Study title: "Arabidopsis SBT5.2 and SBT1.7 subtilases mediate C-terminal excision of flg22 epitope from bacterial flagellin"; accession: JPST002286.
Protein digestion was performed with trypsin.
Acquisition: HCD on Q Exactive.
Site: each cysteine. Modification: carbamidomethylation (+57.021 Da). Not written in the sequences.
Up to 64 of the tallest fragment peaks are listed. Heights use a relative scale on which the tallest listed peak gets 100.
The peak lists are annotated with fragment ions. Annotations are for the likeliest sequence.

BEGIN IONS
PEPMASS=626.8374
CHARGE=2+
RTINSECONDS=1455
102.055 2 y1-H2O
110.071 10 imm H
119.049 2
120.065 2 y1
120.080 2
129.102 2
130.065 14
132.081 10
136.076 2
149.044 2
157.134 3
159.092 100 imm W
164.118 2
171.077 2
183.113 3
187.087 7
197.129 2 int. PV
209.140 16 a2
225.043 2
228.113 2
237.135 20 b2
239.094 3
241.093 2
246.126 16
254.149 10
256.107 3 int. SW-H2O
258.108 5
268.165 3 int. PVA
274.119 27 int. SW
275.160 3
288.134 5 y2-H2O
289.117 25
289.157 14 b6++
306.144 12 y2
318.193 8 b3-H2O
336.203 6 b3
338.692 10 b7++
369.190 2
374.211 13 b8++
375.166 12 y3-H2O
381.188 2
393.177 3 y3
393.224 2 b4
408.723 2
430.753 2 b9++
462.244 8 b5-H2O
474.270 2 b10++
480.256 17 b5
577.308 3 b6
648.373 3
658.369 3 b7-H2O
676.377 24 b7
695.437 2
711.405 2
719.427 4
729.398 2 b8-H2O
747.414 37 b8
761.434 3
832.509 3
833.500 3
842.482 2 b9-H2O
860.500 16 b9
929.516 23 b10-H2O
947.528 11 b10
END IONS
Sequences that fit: {"HVVGSPVAISWT": 0.99}
Molecular formula: C58H89N15O16; Precursor error: -0.7 ppm; Backbone bonds with an ion: 10 of 11; Residues whose order the peaks leave open: H1-V2